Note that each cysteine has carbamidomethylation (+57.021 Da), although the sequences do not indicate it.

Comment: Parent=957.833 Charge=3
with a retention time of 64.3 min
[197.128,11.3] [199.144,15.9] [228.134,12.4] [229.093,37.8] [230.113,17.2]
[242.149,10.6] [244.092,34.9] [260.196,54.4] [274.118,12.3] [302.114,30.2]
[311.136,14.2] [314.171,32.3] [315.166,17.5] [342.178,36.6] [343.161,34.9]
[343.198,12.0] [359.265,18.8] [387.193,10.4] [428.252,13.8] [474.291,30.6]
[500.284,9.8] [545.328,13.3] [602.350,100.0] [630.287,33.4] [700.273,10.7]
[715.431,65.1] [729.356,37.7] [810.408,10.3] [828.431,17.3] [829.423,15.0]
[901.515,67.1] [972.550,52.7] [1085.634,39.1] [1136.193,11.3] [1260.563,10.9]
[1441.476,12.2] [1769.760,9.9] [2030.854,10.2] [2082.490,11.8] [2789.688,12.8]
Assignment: VVDWTQVQSGPSCTQLLAWLGADVIK
Confidence in the match: almost certain
Modified residues: only the fixed ones | Monoisotopic mass: 2870.4637 Da | Matched intensity: 73% | Backbone bonds with an ion: 13 of 25 | Precursor neutral mass: 2870.477 Da
Fragment assignments: 199.144 b2 | 228.134 int. QV | 230.113 int. TQ | 242.149 int. QL | 244.092 int. GAD | 260.196 y2 | 274.118 int. DW-CO | 302.114 int. DW | 314.171 b3 | 315.166 int. VQS | 343.161 int. GADV | 343.198 int. TQL | 359.265 y3 | 474.291 y4 | 545.328 y5 | 602.350 y6 | 715.431 y7 | 729.356 b6 | 810.408 b7-H2O | 828.431 b7 | 901.515 y8 | 972.550 y9 | 1085.634 y10

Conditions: Peptides were produced with trypsin as the protease. The peptide ions were fragmented by HCD; the mass spectrometer was Q Exactive.